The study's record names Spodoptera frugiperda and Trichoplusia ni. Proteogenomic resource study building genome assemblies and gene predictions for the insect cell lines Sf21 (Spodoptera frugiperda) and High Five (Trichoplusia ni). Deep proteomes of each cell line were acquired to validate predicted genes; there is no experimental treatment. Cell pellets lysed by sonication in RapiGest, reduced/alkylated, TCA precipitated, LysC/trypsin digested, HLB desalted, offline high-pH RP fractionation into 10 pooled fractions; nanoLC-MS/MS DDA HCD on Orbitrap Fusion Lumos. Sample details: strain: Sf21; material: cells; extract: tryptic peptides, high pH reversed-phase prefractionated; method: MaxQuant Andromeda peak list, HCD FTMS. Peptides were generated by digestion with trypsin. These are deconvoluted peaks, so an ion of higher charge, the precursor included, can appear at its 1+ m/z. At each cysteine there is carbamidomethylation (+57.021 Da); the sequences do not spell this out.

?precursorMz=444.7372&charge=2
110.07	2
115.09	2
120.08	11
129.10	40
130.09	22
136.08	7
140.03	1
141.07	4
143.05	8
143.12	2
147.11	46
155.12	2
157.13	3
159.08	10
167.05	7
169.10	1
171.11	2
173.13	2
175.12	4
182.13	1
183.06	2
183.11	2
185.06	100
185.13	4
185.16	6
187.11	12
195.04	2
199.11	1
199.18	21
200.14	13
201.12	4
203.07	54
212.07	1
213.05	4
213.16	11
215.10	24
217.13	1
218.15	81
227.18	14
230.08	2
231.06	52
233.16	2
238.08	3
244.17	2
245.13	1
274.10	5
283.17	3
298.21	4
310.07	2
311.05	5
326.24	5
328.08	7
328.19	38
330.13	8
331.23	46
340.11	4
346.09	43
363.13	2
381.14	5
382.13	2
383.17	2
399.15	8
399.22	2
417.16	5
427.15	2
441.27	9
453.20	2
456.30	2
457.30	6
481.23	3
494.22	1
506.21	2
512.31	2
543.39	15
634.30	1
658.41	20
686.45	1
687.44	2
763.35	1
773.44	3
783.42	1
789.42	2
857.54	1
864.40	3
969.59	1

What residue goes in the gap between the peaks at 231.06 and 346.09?
Spacing 115.03 -> aspartate (D), residue mass 115.03.

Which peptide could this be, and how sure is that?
{"DDDVIIAK": "99%"}

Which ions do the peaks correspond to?
129.10  y1-H2O
130.09  y1-NH3
147.11  y1
157.13  int IA-CO
185.13  int IA
185.16  int VI-CO
187.11  int DV-CO
199.18  int II-CO
200.14  y2-H2O
201.12  y2-NH3
203.07  a2
213.05  b2-H2O
213.16  int VI
215.10  int DV
218.15  y2
227.18  int II
231.06  b2
298.21  int IIA
326.24  int VII
328.08  b3-H2O
328.19  int DVI
330.13  int DDV
331.23  y3
346.09  b3
427.15  b4-H2O
441.27  int DVII
543.39  y5
658.41  y6
773.44  y7